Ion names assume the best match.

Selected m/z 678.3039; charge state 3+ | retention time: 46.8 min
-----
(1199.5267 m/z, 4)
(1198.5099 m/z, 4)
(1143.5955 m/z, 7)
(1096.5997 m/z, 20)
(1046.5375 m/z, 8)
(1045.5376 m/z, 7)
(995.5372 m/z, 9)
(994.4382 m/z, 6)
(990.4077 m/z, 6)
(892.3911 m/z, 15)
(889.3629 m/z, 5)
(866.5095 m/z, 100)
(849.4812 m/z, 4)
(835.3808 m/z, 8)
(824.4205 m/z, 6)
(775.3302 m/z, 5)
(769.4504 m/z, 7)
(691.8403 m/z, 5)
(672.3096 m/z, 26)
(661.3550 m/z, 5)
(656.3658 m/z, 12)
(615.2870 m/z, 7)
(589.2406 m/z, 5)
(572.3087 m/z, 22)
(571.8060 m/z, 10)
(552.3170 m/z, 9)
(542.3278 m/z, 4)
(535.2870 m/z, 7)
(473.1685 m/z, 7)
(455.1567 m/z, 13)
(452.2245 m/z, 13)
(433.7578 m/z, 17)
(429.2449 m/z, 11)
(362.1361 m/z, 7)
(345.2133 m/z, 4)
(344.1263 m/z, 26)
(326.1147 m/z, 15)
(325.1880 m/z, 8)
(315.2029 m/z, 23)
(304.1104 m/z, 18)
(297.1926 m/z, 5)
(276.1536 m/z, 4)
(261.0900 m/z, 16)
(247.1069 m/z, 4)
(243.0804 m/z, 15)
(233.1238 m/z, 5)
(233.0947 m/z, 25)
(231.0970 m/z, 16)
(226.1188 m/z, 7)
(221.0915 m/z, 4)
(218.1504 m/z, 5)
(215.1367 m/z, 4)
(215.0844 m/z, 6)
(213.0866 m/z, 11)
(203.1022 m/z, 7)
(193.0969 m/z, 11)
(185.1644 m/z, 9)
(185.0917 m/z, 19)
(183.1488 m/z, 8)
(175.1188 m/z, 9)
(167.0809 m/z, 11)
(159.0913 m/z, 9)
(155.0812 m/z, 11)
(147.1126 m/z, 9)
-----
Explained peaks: {"175.1188": "y1", "452.2245": "y4", "615.2870": "y5", "672.3096": "y6", "835.3808": "y7", "892.3911": "y8", "994.4382": "b9", "261.0900": "b2-H2O"}
Suggested sequence: YDNRPGAYGFGYGYGYGR (confidence 90%)
Calculated monoisotopic mass: 2031.8864 Da | Error: +1.7 ppm | Intensity explained: 14% | Source protein: RNA binding motif protein 3 (RBM3, F6RBQ9) | Protein's organism: Bos taurus | Observed mass: 2031.890 Da | Order not fixed by the main ion series: Y1-G9, G15-G17
Probably mixed in: EMTEPLNLNPAK, charge 2, m/z 678.85; its peaks: y1 147.1126, y2 218.1504, y3 315.2029, b3 362.1361, y4 429.2449, y5 542.3278, y7 769.4504, y8 866.5095, y10 1096.5997

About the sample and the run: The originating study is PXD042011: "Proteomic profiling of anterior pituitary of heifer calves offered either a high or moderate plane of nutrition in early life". Species: Bos taurus. Sample conditions: material: anterior pituitary; time: 21 weeks of age. The protein sample was treated with trypsin for digestion. The fragmentation method was HCD, and the measurements were made on Q Exactive HF.